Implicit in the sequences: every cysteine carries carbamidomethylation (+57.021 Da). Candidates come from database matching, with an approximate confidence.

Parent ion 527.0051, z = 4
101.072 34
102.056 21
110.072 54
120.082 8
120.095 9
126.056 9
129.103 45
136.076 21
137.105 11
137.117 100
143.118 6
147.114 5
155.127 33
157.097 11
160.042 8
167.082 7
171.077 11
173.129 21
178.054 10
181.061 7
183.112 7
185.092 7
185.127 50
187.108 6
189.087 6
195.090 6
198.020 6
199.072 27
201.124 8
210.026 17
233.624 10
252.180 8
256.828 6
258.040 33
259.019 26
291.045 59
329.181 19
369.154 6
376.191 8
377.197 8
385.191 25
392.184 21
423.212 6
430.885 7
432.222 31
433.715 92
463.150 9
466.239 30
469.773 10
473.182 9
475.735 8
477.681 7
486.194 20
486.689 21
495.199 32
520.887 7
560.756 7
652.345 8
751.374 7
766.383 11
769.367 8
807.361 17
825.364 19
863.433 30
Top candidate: ESLSTHTSPSQSPNSVHGSR[Label:13C(6)15N(4)]
Posterior probability: 90%
Other candidates: none close
Elemental formula: C78[13C]6H135N25[15N]4O34
Calculated monoisotopic mass: 2103.9809 Da
Mass error: +4.9 ppm
Cleavages seen: 7 of 19
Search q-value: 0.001
Source protein: Rabenosyn-5 (RBSN, Q9H1K0)
Position in protein: 208-227
Observed mass: 2103.991 Da
Residues the ladder does not order: E1-Q11, S15-V16, G18-S19
Peaks accounted for:
101.07,imm. Q
102.06,a1+
110.07,imm. H
185.13,y1+
189.09,a2+
199.07,b2-H2O+
233.62,y4++
329.18,y3+
423.21,y8-H2O++
432.22,y8++
466.24,y4+
475.74,y9++
652.35,y6+
766.38,y7+
863.43,y8+

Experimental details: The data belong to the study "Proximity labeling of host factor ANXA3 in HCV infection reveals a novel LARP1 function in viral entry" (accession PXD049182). The digest was prepared with trypsin. Note that the data were acquired on Q Exactive with HCD fragmentation.